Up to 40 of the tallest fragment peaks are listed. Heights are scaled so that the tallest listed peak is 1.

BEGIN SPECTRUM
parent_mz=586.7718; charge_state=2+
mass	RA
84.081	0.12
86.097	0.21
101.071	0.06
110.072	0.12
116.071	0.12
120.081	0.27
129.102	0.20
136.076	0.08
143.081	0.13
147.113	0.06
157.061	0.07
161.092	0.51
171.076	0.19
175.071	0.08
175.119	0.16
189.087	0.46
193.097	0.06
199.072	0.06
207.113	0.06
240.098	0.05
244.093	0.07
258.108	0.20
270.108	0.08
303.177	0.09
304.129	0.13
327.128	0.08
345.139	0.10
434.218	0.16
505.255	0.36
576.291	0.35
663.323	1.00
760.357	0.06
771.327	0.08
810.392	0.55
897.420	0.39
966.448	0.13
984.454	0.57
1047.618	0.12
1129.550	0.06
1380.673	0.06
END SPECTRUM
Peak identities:
y6 663.323
y9 984.454
y7 810.392
a2 161.092
b2 189.087
y8 897.420
y4 505.255
y5 576.291
Imm-F 120.081
b3-H2O 258.108
b2-H2O 171.076
y3 434.218
y1 175.119
int AA 143.081
y9-H2O 966.448
b4-H2O 345.139
y2 303.177
int SS 175.071
int SS-H2O 157.061
Imm-Q 101.071
Best match: TSSSFSAAMQR [very strong]
Chemical formula: C47H77N15O18S
Precursor mass error: -0.1 ppm
Matched intensity: 76%
Bond coverage: 9 of 10
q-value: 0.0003
Protein: Multifunctional protein CAD (NEMVEDRAFT_v1g189113, A7SF31)
Location: 1962-1972
Taxon: Nematostella vectensis
Measured neutral mass: 1171.529 Da
Stretches of unproven order: T1-S2

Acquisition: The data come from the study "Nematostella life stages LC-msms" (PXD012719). The analysed material came from Nematostella vectensis. enzyme=trypsin. The instrument was Q Exactive. Processing: isotope clusters collapsed and converted to charge 1; other peaks left as measured.